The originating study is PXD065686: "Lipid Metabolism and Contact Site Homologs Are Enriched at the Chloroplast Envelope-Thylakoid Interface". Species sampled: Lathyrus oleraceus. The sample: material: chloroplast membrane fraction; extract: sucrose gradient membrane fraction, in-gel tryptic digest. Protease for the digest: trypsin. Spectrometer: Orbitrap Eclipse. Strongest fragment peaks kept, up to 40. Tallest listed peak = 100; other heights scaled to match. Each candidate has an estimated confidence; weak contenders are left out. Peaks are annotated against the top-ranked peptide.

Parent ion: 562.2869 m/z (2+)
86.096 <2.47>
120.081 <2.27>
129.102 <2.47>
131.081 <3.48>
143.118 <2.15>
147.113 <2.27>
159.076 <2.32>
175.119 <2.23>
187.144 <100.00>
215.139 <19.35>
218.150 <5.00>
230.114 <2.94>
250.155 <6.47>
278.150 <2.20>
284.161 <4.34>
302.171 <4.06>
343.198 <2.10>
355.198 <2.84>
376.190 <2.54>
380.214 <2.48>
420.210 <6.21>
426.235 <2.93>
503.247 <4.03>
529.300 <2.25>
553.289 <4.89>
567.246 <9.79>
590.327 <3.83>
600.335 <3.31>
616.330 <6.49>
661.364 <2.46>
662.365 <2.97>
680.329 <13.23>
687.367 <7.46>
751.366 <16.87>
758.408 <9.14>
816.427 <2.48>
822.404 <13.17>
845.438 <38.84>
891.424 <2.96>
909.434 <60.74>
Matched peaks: 86.096 is Imm-L/I; 129.102 is y1-H2O; 131.081 is internal SA-CO; 147.113 is y1; 159.076 is internal SA; 187.144 is a2; 215.139 is b2; 218.150 is y2; 230.114 is internal SAA; 284.161 is b3-H2O; 302.171 is b3; 343.198 is internal LSAA; 355.198 is b4-H2O; 376.190 is y7 2+; 420.210 is y4; 426.235 is b5-H2O; 503.247 is y10-NH3 2+; 567.246 is y5; 616.330 is y6-CH4SO; 680.329 is y6; 687.367 is y7-CH4SO; 751.366 is y7; 758.408 is y8-CH4SO; 822.404 is y8; 845.438 is y9-CH4SO; 891.424 is y9-H2O; 909.434 is y9
Match: TLSAALM[Oxidation]SDAK [confident]
Modifications: oxidation on M7; Mass error: +0.2 ppm; Share of listed intensity explained: 90%; Protein: Thylakoid lumenal 17.4 kDa protein (KIW84_052352, A0A9D4WPU8); Protein positions: 135-145; Species: Pisum sativum; Residues whose order the peaks leave open: T1-L2, S8-D9